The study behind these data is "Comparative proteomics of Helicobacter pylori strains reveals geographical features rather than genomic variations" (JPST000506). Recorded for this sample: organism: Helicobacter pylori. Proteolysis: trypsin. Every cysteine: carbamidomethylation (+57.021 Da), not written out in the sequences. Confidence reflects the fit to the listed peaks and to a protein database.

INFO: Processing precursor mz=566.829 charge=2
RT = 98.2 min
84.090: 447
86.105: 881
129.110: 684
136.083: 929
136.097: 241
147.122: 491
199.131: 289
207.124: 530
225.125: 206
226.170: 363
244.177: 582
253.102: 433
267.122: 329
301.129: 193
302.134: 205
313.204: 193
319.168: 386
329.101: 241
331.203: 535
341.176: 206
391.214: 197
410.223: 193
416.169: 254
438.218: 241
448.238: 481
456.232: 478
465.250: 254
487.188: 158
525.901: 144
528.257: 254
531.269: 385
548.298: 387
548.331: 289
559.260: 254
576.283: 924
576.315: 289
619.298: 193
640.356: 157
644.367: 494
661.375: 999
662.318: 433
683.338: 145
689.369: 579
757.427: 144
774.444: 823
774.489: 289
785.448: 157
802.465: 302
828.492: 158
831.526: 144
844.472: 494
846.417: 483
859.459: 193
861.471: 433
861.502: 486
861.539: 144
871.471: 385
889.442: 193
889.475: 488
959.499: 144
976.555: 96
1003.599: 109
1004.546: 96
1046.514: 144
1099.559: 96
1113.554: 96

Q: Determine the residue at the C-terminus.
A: It is lysine (K).

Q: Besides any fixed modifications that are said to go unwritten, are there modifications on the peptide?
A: None.

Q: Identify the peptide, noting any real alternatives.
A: RSFGQLLSPK
ID confidence: almost certain

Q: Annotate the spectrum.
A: a6 at 661.375, b5 at 576.283, a1 at 129.110, y2 at 244.177, b6 at 689.369, y3 at 331.203, b8 at 889.475, a8 at 861.502, b4 at 448.238, a5 at 548.298, b8-H2O at 871.471, b7 at 802.465, b5-NH3 at 559.260, b3 at 391.214, b7-NH3 at 785.448, y9-NH3 at 959.499, y9 at 976.555

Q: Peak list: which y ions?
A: y2, y3 and y9.